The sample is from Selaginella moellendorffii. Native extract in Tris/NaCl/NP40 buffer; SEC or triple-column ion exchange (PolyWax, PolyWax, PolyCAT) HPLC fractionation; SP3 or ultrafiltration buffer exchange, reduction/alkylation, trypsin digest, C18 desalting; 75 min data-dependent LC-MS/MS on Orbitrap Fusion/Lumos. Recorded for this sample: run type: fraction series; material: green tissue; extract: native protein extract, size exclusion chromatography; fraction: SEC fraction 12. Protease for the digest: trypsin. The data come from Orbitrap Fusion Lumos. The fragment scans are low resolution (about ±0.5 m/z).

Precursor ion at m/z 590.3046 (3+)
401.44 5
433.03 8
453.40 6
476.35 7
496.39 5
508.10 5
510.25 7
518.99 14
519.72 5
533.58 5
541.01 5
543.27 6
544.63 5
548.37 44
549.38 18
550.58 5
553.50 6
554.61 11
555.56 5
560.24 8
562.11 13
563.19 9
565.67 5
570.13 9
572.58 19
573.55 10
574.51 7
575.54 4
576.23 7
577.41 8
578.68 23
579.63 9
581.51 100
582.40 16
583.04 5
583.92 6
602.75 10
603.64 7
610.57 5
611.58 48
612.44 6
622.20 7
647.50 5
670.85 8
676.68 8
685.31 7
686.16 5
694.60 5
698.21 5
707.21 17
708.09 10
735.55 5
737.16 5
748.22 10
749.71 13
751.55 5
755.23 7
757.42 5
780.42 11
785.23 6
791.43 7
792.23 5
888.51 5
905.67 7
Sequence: GAEVGSHILSGNVFEPR (confidence 0.98)
Theoretical neutral mass: 1767.8904 Da; Backbone bonds with an ion: 5 of 16; Observed mass: 1767.892 Da
Fragment ions: 433.03 (b9(2+)), 548.37 (y4), 549.38 (y4 isotope), 562.11 (b12(2+)), 611.58 (b13(2+)), 647.50 (y5), 707.21 (y13(2+)), 749.71 (b15(2+))